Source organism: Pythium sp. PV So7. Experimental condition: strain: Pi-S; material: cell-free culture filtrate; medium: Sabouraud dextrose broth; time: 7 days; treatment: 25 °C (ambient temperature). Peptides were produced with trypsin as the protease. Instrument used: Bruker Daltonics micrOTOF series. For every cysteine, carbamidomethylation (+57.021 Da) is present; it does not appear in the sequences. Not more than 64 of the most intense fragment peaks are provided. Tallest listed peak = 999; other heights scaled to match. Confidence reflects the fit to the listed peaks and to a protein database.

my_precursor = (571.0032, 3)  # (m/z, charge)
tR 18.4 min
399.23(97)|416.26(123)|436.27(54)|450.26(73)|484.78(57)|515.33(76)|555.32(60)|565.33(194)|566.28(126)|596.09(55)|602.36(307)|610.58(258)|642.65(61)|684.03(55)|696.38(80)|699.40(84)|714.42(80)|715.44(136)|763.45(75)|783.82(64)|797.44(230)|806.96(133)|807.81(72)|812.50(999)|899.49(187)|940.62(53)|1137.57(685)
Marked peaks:
- y4, 416.26
- y5, 515.33
- y6, 602.36
- y7, 715.44
- y8, 812.50
- y14++, 699.40
- y15++, 763.45
- b9, 899.49
- b9++, 450.26
- b11++, 555.32
- y4-NH3, 399.23
- precursor-NH3+++, 565.33
Suggested sequence: NAKTDKAGLPLSVAIGR - 90%
Modified residues: none
Precursor error: +5.2 ppm
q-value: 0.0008
Protein match: glucan 1,4-alpha-glucosidase (P43SY_011123, A0AAD5Q4I3)
Location: 230-246
Neutral mass: 1709.988 Da
Order not shown by the fragments: N1-A2, T4-L9, A14-R17